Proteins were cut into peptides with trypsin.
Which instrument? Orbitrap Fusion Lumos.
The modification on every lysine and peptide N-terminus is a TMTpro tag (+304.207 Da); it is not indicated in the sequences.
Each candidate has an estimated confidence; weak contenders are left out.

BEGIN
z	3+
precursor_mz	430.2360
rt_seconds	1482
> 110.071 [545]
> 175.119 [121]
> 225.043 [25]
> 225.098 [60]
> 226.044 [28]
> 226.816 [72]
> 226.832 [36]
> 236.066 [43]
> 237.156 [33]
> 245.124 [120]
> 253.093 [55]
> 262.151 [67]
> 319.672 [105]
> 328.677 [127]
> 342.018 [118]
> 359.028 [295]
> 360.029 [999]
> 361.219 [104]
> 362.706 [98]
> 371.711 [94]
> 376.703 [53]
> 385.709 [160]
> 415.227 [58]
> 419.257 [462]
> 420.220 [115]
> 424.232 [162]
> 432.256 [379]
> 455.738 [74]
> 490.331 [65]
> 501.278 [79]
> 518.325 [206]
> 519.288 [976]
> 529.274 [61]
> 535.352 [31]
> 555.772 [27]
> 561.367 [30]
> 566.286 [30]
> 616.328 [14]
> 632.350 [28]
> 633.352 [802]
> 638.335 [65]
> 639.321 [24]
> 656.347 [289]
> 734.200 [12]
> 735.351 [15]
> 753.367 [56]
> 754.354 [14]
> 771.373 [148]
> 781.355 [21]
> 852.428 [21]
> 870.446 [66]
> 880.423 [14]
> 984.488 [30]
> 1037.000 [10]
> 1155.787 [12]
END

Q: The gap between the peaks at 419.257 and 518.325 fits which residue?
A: They sit 99.068 apart, and that matches valine (V) (residue mass 99.068).

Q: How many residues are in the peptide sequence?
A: A total of 9 residues.

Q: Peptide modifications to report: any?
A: No reportable modification.

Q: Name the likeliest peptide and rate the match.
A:
  NVDHSAVSR, secure

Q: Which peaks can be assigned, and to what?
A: immonium H = 110.071; y1 = 175.119; int. HS = 225.098; y2-NH3 = 245.124; int. DH = 253.093; y2 = 262.151; y6-H2O 2+ = 319.672; y6 2+ = 328.677; y3 = 361.219; b4-H2O 2+ = 376.703; b4 2+ = 385.709; y4-NH3 = 415.227; b1 = 419.257; b5-H2O 2+ = 420.220; precursor-H2O 3+ = 424.232; y4 = 432.256; b6-H2O 2+ = 455.738; a2 = 490.331; y5-H2O = 501.278; b2 = 518.325; y5 = 519.288; b3-NH3 = 616.328; b3 = 633.352; y6-H2O = 638.335; y6-NH3 = 639.321; y6 = 656.347; y7-H2O = 753.367; y7-NH3 = 754.354; y7 = 771.373; y8-H2O = 852.428; y8 = 870.446

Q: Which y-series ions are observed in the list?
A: y1, y2, y3, y4, y5, y6, y7 and y8.

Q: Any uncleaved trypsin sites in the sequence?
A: No site was missed.

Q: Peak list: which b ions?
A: b1, b2, b3 and b4.